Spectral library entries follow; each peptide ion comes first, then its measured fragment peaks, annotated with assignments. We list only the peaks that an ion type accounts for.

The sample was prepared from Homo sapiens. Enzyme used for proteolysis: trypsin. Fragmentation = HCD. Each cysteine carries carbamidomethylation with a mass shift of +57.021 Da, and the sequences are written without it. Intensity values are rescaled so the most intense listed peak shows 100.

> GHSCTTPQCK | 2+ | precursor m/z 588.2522
110.0716: 20 <imm. H>
129.1025: 23 <y1-H2O>
130.0865: 8 <y1-NH3>
133.0432: 7 <imm. C(cam)>
147.1129: 12 <y1>
167.0929: 36 <a2>
195.0879: 100 <b2>
226.1189: 13 <int(PQ)>
264.1093: 12 <b3-H2O>
282.1197: 16 <b3>
289.1336: 5 <y2-H2O>
307.1435: 38 <y2>
386.1498: 6 <int(PQC)>
418.1753: 5 <y3-NH3>
442.1489: 3 <b4>
532.2552: 62 <y4>
550.7337: 4 <y9-H2O 2+>
559.7349: 6 <y9 2+>
626.2344: 11 <b6-H2O>
633.3009: 10 <y5>
644.2417: 8 <b6>
734.3477: 7 <y6>
869.3549: 7 <b8>
894.3815: 16 <y7>
963.4013: 5 <y8-H2O>
981.4152: 45 <y8>
Est. probability: 0.99

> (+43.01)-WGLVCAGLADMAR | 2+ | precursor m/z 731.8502
104.0534: 2 <imm. M>
133.0429: 2 <imm. C(cam)>
143.1179: 3 <int(GL-CO)>
159.0765: 2 <int(AD-CO)>
159.0919: 20 <imm. W>
171.1133: 2 <int(GL)>
175.1191: 14 <y1>
187.0715: 2 <int(AD)>
202.0977: 3 <a1>
219.0795: 5 <int(DM-CO)>
230.0930: 14 <b1>
246.1569: 2 <y2>
247.0742: 7 <int(DM)>
287.1141: 100 <b2>
372.2032: 23 <a3>
377.1970: 21 <y3>
400.1983: 50 <b3>
482.7191: 2 <y9 2+>
492.2230: 9 <y4>
499.2664: 11 <b4>
563.2606: 16 <y5>
676.3462: 9 <y6>
804.4043: 34 <y8>
947.4086: 2 <y9-NH3>
964.4340: 96 <y9>
1063.5023: 51 <y10>
1176.5803: 2 <y11>
1233.6088: 28 <y12>
Est. probability: 0.99

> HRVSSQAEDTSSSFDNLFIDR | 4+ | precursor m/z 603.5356
110.0714: 6 <imm. H>
120.0810: 58 <imm. F>
157.0607: 4 <int(SS-H2O)>
158.0924: 4 <y1-NH3>
175.0716: 3 <int(SS)>
175.1189: 39 <y1>
207.1127: 10 <int(SF-CO)>
217.0812: 4 <int(DT)>
230.0766: 6 <int(DN)>
233.1646: 9 <int(LF-CO)>
235.1086: 4 <int(SF)>
261.1590: 3 <int(LF)>
263.1021: 6 <int(FD)>
273.1191: 8 <y2-NH3>
277.1408: 4 <b2-NH3>
290.1457: 14 <y2>
294.1668: 7 <b2>
339.1771: 6 <b6-H2O 2+>
348.1819: 10 <b6 2+>
377.1446: 3 <int(FDN)>
383.7003: 11 <b7 2+>
403.2298: 40 <y3>
448.2212: 16 <b8 2+>
480.2679: 4 <b4>
497.2273: 4 <b9-NH3 2+>
505.7360: 31 <b9 2+>
533.2731: 5 <y4-NH3>
547.2535: 13 <b10-H2O 2+>
550.2982: 100 <y4>
556.2614: 14 <b10 2+>
590.7720: 12 <b11-H2O 2+>
599.7772: 7 <b11 2+>
634.2838: 10 <b12-H2O 2+>
663.3832: 14 <y5>
677.8014: 9 <b13-H2O 2+>
695.3591: 11 <b6>
738.3954: 4 <a7>
760.3973: 4 <y6-NH3>
766.3971: 8 <b7>
777.4244: 10 <y6>
817.8571: 6 <b15 2+>
874.8766: 6 <b16 2+>
875.4190: 11 <y7-NH3>
892.4518: 12 <y7>
895.4404: 11 <b8>
Est. probability: 0.99